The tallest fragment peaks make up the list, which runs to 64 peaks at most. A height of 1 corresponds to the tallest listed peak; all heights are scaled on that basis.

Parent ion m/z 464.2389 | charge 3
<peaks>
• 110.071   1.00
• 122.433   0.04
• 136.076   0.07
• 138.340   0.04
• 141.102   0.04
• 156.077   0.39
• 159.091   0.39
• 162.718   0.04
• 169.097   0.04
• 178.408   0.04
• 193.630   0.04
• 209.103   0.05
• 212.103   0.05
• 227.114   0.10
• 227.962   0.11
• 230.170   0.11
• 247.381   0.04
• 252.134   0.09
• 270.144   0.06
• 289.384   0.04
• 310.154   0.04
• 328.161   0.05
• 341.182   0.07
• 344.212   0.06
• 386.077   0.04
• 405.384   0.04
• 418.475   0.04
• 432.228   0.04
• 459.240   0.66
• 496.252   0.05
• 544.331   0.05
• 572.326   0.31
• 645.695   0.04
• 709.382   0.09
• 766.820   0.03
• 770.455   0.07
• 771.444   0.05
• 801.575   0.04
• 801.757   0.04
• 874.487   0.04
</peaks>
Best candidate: [TMT6plex]-NDIHWPATAH (99%)
PTMs: a TMT 6/10/11-plex tag on the N-terminus; Calculated mass: 1389.6992 Da; Precursor mass error: -3.1 ppm; Organism: Drosophila melanogaster; Cleavage: one end was not made by the enzyme
Fragment matches: y1 at 156.077 | y2 at 227.114 | y3 at 328.161 | y5 at 496.252 | b1 at 344.212 | b2 at 459.240 | b3 at 572.326 | b4 at 709.382 | y2-H2O at 209.103 | y3-H2O at 310.154 | a3 at 544.331 | int(PA-CO) at 141.102 | int(PA) at 169.097 | int(PAT-H2O) at 252.134 | int(PAT) at 270.144 | int(PATA) at 341.182 | imm. H at 110.071 | imm. W at 159.091 | intact tag at 230.170

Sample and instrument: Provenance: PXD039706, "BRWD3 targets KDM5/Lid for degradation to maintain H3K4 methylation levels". The material is from Drosophila melanogaster. Proteins were cut into peptides with trypsin. Data were collected with HCD fragmentation on Orbitrap Fusion.